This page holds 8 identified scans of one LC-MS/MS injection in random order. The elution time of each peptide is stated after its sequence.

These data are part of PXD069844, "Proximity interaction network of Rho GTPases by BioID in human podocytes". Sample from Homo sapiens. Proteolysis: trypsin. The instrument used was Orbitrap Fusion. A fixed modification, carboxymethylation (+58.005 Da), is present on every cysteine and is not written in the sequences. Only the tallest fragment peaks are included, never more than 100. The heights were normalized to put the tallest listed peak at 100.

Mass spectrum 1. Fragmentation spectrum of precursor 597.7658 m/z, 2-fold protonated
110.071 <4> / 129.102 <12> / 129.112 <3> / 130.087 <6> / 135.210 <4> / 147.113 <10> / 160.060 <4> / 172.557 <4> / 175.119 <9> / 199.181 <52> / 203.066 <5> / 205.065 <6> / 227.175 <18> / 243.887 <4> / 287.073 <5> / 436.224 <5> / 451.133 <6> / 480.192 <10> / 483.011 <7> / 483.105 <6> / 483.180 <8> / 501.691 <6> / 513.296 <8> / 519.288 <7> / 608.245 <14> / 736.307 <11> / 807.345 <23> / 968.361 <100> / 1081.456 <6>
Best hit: IICAQQCSGR [99%]
Annotated peaks:
129.11: R immonium
175.12: y1
199.18: a2
227.18: b2
480.19: y4
608.25: y5
736.31: y6
807.35: y7
968.36: y8
1081.46: y9
RT: 49.6 min

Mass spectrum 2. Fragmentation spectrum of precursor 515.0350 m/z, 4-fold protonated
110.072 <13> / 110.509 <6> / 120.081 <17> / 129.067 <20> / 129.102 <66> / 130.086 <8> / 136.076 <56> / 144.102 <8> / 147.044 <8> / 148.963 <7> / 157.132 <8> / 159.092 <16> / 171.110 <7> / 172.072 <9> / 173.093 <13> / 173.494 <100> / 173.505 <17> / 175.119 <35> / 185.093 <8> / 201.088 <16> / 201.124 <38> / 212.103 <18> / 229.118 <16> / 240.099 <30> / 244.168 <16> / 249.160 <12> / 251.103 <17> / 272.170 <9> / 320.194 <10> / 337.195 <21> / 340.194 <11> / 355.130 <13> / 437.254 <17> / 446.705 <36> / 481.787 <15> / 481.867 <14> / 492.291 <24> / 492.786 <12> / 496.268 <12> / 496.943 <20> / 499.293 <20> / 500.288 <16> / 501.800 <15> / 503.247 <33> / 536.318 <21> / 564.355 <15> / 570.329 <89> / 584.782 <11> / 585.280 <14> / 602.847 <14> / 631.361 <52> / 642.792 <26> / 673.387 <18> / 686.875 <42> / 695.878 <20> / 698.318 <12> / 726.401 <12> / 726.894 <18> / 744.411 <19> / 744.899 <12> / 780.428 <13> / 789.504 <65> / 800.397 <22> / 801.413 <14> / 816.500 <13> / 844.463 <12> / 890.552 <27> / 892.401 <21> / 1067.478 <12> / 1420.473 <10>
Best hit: AGLKEAPEGWQTPKIYLR [99%]
Annotated peaks:
129.07: b2
136.08: Y immonium
159.09: W immonium
175.12: y1
499.29: b5
564.36: y4
570.33: b6
602.85: y9++
631.36: y10++
686.88: y11-H2O++
695.88: y11++
744.41: y12++
789.50: y6
890.55: y7
RT: 88.3 min

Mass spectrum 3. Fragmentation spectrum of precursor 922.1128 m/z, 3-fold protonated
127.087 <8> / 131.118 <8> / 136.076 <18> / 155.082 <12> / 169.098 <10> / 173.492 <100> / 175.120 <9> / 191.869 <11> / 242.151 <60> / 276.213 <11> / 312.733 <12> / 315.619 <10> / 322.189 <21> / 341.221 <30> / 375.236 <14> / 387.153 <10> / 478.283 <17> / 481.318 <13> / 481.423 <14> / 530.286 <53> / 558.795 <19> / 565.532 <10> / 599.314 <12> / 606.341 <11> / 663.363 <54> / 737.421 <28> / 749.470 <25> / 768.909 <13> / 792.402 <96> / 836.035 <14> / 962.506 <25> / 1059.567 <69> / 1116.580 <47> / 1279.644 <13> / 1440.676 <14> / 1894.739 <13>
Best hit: LQVEPAVDTSGVQCYGPGIEGQGVFR [99%]
Annotated peaks:
127.09: internal-GP-CO
136.08: Y immonium
155.08: internal-GP
169.10: internal-PA
175.12: y1
242.15: b2
322.19: y2
341.22: b3
478.28: y4
530.29: y10++
558.80: y11++
606.34: y5
663.36: y6
737.42: b7
792.40: y7
962.51: y9
1059.57: y10
1116.58: y11
1279.64: y12
1440.68: y13
RT: 120.8 min

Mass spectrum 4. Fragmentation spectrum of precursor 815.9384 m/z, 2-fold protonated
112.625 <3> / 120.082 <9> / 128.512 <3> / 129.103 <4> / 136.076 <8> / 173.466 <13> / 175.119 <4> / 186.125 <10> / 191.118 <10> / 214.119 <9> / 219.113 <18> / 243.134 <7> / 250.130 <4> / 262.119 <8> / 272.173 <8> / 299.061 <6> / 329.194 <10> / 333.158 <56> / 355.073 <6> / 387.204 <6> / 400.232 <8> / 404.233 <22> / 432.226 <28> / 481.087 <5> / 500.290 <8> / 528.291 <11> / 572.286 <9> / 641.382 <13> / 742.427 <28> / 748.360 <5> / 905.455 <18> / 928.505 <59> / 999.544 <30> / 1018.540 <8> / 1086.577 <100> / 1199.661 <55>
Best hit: AFNVISAWTLQAGPR [99%]
Annotated peaks:
120.08: F immonium
175.12: y1
186.13: internal-NV-CO
191.12: a2
214.12: internal-NV
219.11: b2
262.12: internal-FN
272.17: y2
329.19: y3
333.16: b3
400.23: y4
404.23: a4
432.23: b4
528.29: y5
641.38: y6
742.43: y7
928.51: y8
999.54: y9
1086.58: y10
1199.66: y11
RT: 126.6 min

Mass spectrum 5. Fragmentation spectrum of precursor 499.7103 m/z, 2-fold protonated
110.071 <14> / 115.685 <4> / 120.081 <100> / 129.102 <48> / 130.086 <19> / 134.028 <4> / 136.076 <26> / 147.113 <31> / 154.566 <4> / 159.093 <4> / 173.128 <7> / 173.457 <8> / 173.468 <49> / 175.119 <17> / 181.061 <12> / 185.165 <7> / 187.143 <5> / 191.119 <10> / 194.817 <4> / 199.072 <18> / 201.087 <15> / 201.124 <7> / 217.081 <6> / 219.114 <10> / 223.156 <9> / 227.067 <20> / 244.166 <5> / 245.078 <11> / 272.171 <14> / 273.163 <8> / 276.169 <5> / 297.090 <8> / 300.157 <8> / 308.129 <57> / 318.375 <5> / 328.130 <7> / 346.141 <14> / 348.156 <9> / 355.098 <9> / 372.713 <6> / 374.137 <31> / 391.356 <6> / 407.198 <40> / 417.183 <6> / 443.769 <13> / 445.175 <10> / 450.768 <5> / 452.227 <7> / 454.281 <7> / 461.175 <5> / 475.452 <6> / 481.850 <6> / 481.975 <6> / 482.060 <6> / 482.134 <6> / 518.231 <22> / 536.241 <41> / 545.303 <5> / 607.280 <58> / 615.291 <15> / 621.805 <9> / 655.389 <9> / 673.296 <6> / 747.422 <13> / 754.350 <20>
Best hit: EDFAEVCK [99%]
Annotated peaks:
120.08: F immonium
129.10: y1-H2O
130.09: y1-NH3
147.11: y1
191.12: internal-FA-CO
201.09: internal-AE
217.08: a2
219.11: internal-FA
227.07: b2-H2O
245.08: b2
300.16: internal-AEV
308.13: y2
348.16: internal-FAE
374.14: b3-H2O
407.20: y3
445.18: b4-H2O
461.18: internal-AEVC
518.23: y4-H2O
536.24: y4
607.28: y5
754.35: y6
RT: 65.5 min

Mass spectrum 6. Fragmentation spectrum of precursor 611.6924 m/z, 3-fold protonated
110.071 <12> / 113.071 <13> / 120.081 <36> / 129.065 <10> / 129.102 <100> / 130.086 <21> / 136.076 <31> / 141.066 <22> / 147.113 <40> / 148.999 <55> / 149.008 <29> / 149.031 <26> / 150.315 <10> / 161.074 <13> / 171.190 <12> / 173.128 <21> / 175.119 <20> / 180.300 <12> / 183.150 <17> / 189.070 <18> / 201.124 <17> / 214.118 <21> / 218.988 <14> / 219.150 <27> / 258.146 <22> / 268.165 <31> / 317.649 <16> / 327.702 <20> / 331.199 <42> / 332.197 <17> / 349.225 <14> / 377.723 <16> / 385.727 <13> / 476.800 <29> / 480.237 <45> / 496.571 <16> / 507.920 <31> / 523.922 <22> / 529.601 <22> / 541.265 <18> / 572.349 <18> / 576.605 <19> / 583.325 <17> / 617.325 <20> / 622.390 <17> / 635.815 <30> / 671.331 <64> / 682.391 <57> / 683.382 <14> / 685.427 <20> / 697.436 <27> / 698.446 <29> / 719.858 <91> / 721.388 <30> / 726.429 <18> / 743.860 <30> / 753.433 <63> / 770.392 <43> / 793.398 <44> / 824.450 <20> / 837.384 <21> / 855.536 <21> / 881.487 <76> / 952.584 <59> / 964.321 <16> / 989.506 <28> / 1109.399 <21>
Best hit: SLREPVAQPGLLLQPSK [99%]
Annotated peaks:
129.10: y1-H2O
130.09: y1-NH3
147.11: y1
173.13: a2
201.12: b2
268.17: internal-PVA
331.20: y3
476.80: y9++
572.35: y5
583.33: b5
682.39: b6
685.43: y6
753.43: b7
855.54: y8
881.49: b8
952.58: y9
RT: 86.8 min

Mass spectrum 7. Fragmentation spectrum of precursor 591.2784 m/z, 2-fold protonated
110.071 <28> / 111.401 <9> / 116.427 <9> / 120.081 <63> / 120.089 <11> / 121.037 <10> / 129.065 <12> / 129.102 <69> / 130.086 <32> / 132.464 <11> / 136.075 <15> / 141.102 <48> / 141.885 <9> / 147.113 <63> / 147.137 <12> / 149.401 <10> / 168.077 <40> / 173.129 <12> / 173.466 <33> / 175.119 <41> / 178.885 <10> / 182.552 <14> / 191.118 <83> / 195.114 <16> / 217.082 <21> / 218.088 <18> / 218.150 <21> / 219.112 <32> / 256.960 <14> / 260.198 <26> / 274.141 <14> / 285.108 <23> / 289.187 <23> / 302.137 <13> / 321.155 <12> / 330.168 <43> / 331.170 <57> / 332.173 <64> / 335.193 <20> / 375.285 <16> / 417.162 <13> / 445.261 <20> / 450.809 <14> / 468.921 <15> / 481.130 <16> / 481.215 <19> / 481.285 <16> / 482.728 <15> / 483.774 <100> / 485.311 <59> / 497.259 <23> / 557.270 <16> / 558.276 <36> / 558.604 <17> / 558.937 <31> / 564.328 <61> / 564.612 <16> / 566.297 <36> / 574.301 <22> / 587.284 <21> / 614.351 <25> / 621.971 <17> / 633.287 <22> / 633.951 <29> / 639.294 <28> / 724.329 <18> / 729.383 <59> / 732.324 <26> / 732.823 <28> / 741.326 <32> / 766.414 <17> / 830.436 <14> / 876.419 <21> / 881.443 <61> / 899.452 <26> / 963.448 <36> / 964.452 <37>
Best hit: AFSM[Oxidation]DEPVAAK [99%]
Annotated peaks:
120.08: F immonium
129.10: y1-H2O
130.09: y1-NH3
147.11: y1
191.12: a2
218.15: y2
219.11: b2
289.19: y3
485.31: y5
614.35: y6
729.38: y7
876.42: y8
899.45: y9-CH4SO
963.45: y9
964.45: y9 isotope
RT: 52.4 min

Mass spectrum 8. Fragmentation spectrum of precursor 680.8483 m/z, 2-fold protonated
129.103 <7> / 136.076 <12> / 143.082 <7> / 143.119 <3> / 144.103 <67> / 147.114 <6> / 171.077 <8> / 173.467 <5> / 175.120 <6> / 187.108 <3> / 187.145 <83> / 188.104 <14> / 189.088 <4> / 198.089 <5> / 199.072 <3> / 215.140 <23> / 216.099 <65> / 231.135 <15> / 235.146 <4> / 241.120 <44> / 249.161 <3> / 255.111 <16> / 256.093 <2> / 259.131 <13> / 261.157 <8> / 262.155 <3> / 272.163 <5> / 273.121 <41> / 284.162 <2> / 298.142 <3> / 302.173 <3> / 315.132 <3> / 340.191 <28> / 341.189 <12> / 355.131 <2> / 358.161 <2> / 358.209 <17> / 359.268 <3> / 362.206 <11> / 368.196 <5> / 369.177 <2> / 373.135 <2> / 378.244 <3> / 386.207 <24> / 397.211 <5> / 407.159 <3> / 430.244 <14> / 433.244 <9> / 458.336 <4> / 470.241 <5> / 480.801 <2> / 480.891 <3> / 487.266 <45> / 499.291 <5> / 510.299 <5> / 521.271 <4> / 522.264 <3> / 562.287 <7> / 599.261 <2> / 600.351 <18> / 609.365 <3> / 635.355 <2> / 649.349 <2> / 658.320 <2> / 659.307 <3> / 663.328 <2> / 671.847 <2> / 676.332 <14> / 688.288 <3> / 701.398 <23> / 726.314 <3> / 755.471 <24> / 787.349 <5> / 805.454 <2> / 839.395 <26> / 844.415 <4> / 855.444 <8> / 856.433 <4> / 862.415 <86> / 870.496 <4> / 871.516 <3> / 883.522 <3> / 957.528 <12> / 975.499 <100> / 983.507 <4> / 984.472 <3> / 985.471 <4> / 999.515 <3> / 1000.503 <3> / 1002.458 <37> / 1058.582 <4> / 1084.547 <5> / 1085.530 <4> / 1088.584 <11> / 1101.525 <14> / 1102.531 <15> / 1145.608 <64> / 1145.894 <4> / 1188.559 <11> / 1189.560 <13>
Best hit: NTGIICTIGPASR [99%]
Annotated peaks:
175.12: y1
188.10: a2
198.09: b2-H2O
199.07: b2-NH3
216.10: b2
255.11: b3-H2O
256.09: b3-NH3
262.16: y2
272.16: internal-TGI
273.12: b3
358.21: a4
368.20: b4-H2O
369.18: b4-NH3
386.21: b4
430.24: y4
470.24: y5-NH3
487.27: y5
499.29: b5
600.35: y6
671.85: precursor-H2O++
701.40: y7
856.43: b8-H2O
862.42: y8
975.50: y9
1088.58: y10
1145.61: y11
Another precursor seems to contribute: TISTSDPAEVLVK, charge 2, m/z 680.37; its peaks: y1 147.11, b2 215.14, b3 302.17, y3 359.27, y4 458.34, y7 755.47, y8 870.50, y9 957.53, y10 1058.58
RT: 85.7 min